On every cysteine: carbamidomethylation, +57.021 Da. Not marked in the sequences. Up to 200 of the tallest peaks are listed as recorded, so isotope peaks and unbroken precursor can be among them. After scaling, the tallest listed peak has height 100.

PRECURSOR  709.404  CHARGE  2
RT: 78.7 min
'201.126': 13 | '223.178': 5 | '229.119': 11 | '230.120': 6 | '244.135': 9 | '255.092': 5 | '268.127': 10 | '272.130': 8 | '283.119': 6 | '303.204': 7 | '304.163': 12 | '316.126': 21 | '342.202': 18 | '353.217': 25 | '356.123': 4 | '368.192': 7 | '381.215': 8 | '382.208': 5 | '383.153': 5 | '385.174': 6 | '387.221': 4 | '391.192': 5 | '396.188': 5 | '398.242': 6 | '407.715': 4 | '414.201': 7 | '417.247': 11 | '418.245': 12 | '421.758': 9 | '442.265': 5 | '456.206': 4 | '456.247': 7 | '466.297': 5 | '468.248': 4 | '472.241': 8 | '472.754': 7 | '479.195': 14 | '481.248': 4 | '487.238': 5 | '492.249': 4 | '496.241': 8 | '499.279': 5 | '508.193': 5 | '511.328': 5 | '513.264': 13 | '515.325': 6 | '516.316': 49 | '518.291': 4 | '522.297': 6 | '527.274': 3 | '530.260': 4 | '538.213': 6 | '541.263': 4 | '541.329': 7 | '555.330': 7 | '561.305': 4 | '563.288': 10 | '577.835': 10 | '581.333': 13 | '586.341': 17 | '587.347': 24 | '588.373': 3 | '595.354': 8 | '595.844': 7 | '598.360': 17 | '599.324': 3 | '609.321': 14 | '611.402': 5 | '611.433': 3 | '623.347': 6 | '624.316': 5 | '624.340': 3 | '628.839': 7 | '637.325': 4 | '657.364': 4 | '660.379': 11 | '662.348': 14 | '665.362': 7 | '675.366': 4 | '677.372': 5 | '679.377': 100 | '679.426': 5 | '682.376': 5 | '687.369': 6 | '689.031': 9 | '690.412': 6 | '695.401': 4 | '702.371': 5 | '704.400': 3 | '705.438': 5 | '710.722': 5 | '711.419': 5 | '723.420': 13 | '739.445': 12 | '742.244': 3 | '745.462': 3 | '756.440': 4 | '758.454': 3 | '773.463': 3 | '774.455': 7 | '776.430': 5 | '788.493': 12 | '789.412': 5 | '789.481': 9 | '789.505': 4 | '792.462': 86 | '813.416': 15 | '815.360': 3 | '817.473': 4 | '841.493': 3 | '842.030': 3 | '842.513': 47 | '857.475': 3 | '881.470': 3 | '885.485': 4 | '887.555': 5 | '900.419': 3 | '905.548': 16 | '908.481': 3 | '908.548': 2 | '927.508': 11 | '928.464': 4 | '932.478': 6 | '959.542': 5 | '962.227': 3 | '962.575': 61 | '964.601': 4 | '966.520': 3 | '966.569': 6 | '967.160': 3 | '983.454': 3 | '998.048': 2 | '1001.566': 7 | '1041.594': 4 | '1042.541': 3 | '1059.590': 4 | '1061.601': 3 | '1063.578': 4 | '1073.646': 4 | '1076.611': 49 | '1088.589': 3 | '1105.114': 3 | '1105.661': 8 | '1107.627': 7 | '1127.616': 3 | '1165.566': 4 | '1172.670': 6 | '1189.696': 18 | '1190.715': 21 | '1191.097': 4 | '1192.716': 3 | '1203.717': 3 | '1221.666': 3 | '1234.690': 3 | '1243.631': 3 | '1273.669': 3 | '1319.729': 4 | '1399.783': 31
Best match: VELNGLLYVIER (99%)
Chemical formula: C65H108N16O19 | Explained intensity: 40% | Observed mass: 1416.793 Da
Fragment assignments: 304.16: y2, 417.25: y3, 516.32: y4, 679.38: y5, 792.46: y6, 905.55: y7, 962.58: y8, 1076.61: y9, 1189.70: y10, 595.35: y10++, 229.12: b2, 342.20: b3, 456.25: b4, 513.26: b5, 739.45: b7, 1001.57: b9, 662.35: y5-NH3, 774.46: y6-H2O, 1059.59: y9-NH3, 1172.67: y10-NH3, 586.34: y10-H2O++, 496.24: b5-NH3, 609.32: b6-NH3, 201.13: a2, 398.24: internal LNGL, 414.20: internal ELNG
Likely co-fragmented peptide: WEYVPLGPFLAK [z=2] - 479.20: b3, 745.46: y7, 842.51: y8, 1273.67: b11

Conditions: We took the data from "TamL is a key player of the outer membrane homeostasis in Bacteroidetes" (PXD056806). Sample from Flavobacterium johnsoniae. Experimental condition: medium: CYE medium. enzyme=trypsin. What were the spectra measured on? timsTOF Pro.